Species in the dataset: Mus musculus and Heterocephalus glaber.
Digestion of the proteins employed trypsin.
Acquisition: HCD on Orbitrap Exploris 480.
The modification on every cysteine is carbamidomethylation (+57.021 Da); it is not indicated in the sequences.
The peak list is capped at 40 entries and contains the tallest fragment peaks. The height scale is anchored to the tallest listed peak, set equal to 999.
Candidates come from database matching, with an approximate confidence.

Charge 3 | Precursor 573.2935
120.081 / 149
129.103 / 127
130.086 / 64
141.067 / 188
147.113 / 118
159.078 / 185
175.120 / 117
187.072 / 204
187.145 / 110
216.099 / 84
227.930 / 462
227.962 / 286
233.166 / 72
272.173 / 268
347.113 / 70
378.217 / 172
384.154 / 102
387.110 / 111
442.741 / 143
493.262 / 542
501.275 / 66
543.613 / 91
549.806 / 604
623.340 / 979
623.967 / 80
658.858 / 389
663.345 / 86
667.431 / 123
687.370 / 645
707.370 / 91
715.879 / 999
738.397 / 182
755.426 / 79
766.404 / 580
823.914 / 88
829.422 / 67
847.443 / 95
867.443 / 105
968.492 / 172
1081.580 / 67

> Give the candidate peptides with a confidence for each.
ADTGGAFLTEGGGVRGPR (prob. 99%)

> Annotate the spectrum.
715.879 is y15^2 | 623.340 is y12^2 | 687.370 is y14^2 | 549.806 is y11^2 | 766.404 is y16^2 | 493.262 is y10^2 | 658.858 is y13^2 | 272.173 is y2 | 187.072 is b2 | 159.078 is a2 | 738.397 is y8-NH3 | 968.492 is y10-NH3 | 378.217 is y8^2 | 120.081 is imm F | 442.741 is y9^2 | 175.120 is y1 | 867.443 is y9-NH3 | 384.154 is b5-H2O | 707.370 is y15-NH3^2 | 823.914 is y17^2 | 216.099 is internal TGG | 755.426 is y8 | 1081.580 is y11-NH3

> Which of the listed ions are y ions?
y1, y2, y8, y9, y10, y11, y12, y13, y14, y15, y16 and y17.

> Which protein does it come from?
Fibrinogen alpha chain (Fga, A0AAX6Q9Q5, Heterocephalus glaber), residues 20 to 37; the same sequence is also encoded elsewhere (other genes: 1).

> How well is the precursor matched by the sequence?
The calculated m/z comes out at 573.2921, for an error of +2.5 ppm.